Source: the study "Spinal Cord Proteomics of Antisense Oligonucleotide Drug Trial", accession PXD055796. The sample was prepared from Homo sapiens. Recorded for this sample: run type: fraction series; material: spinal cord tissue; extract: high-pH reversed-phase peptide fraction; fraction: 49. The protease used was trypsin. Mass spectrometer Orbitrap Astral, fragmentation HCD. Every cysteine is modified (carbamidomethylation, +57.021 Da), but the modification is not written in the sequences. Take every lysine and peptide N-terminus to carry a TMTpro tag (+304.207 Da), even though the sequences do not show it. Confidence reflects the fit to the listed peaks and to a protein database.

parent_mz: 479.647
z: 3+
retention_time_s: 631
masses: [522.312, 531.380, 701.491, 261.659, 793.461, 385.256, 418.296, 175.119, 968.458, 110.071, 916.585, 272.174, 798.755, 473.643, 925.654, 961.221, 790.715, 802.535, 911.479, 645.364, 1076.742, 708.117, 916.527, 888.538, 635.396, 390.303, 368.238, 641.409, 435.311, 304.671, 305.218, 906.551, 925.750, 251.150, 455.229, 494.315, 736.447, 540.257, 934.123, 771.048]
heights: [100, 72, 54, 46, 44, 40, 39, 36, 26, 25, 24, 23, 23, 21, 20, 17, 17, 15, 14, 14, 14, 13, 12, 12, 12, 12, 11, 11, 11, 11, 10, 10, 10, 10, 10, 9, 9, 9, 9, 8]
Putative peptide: LLLGTLHLPR
Certainty: 99%
Mods: only the fixed ones
Chemical formula: C61[13C]7H118N16[15N]2O15
Calculated mass: 1435.9200 Da
Cleavages seen: 9 of 9
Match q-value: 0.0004
Species: Homo sapiens
Order not fixed by the main ion series: none
Matched peaks:
110.07 → H immonium
175.12 → y1
251.15 → internal-LH
261.66 → y4(2+)
272.17 → y2
385.26 → y3
390.30 → a1
418.30 → b1
473.64 → parent-H2O(3+)
522.31 → y4
531.38 → b2
635.40 → y5
701.49 → b4
736.45 → y6
793.46 → y7
802.54 → b5
888.54 → y8-H2O
906.55 → y8